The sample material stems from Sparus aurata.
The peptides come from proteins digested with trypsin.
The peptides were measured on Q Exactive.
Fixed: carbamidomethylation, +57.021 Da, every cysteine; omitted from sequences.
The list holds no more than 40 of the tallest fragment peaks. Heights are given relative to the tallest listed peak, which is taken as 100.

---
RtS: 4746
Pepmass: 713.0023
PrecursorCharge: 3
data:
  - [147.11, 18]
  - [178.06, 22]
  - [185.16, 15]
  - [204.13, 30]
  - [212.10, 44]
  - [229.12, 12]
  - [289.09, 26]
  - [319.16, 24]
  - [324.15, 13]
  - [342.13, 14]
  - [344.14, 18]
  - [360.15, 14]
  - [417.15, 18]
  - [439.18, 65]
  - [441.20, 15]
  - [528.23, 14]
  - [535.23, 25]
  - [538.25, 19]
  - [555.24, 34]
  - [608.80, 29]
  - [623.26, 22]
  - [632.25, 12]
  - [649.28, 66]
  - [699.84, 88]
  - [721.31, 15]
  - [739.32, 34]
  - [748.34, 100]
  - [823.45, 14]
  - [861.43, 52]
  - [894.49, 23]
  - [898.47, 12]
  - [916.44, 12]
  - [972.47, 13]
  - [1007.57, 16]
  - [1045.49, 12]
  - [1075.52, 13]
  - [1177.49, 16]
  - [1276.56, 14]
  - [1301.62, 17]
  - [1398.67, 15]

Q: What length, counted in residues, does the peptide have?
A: Number of residues: 20.

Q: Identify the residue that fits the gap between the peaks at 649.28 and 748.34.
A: The residue mass of valine (V) is 99.07, which matches the gap of 99.06.

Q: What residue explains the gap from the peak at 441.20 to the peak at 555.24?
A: Taking the difference yields 114.04, in agreement with asparagine (N), residue mass 114.04.

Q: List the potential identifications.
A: IDDPNPSPPEDVIVNSEDGK (prob. 99%)

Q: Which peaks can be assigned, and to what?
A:
| m/z | ion |
|---|---|
| 147.11 | y1 |
| 204.13 | y2 |
| 319.16 | y3 |
| 535.23 | y5 |
| 649.28 | y6 |
| 748.34 | y7 |
| 861.43 | y8 |
| 1075.52 | y10 |
| 1301.62 | y12 |
| 1398.67 | y13 |
| 699.84 | y13++ |
| 229.12 | b2 |
| 344.14 | b3 |
| 441.20 | b4 |
| 555.24 | b5 |
| 739.32 | b7 |
| 1177.49 | b11 |
| 1276.56 | b12 |
| 632.25 | y6-NH3 |
| 721.31 | b7-H2O |
| 212.10 | int PN |
| 324.15 | int PPE |
| 342.13 | int PED |
| 439.18 | int PPED |
| 538.25 | int PPEDV |
| 623.26 | int PSPPED |